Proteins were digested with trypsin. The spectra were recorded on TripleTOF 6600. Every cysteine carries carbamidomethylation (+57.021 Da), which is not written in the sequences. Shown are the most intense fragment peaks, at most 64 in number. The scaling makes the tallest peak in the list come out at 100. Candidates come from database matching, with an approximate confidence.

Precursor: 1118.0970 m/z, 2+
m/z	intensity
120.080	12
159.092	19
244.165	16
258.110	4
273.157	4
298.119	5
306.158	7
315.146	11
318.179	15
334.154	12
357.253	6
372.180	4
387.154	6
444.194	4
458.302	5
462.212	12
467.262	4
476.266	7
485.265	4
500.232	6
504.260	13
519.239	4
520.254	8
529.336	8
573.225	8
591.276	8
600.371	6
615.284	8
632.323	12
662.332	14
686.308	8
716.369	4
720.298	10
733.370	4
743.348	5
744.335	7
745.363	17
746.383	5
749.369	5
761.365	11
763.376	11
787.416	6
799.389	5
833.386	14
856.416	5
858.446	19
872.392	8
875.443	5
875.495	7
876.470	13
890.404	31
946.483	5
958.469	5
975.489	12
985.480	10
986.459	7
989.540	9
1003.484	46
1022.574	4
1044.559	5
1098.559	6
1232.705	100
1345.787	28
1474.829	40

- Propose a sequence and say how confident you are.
  GIFWQEEIIPFFQAATLPK
Estimated confidence: almost certain
Other candidates: none

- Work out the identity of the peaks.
  y_11	1232.705
b_8	1003.484
y_13	1474.829
b_7	890.404
y_12	1345.787
immonium W	159.092
y_2	244.165
b_3	318.179
internal PFFQAA	662.332
b_4	504.260
internal FWQ	462.212
b_5	632.323
a_8	975.489
immonium F	120.080
internal FW	334.154
b_6	761.365
internal WQ	315.146
b_8-18	985.480
b_5-17	615.284
b_7-18	872.392
internal PFFQ	520.254
y_5	529.336
b_6-17	744.335
a_4	476.266
y_8	875.495
b_8-17	986.459
internal FW-28	306.158
y_3	357.253
internal QEE	387.154
internal QEEI	500.232
y_6	600.371
b_9-18	1098.559
b_6-18	743.348
y_4	458.302
internal QE	258.110
a_6	733.370
y_9	1022.574

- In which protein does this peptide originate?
  UDP-arabinopyranose mutase (CEY00_Acc05820, A0A2R6RKI7), residues 279 to 297 (other genes whose proteins hold it: 1).